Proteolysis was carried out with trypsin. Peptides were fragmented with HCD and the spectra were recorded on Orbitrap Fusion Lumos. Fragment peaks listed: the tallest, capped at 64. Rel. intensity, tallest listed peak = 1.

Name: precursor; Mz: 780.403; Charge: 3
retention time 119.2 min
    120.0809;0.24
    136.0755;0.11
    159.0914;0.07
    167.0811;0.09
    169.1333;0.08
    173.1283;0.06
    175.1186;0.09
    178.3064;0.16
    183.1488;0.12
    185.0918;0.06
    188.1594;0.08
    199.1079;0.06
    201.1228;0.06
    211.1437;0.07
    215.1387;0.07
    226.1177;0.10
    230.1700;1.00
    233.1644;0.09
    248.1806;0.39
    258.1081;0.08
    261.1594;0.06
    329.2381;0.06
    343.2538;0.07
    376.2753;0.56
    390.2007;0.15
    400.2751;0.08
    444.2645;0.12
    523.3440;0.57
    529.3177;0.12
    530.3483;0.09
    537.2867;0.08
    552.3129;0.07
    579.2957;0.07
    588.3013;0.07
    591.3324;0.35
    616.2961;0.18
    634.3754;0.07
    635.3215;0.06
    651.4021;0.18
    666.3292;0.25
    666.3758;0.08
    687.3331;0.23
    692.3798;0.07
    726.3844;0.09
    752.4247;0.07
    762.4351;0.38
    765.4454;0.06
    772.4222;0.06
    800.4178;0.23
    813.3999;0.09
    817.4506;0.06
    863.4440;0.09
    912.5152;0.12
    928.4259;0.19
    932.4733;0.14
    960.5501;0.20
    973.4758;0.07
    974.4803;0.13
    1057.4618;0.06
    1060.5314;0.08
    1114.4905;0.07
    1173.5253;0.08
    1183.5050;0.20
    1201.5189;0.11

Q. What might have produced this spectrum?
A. {"[+229.1629]-SGYEFDEGSIIFNQFK[+229.1629]": "very high"}

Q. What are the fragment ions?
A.
mz,ion
120.0809,imm. F
136.0755,imm. Y
230.1700,whole tag
376.2753,y1
523.3440,y2
537.2867,b3
634.3754,y3-NH3
651.4021,y3
666.3292,b4
765.4454,y4
813.3999,b5
912.5152,y5
928.4259,b6
974.4803,y14-H2O++
1057.4618,b7
1114.4905,b8
1173.5253,a9
1183.5050,b9-H2O
1201.5189,b9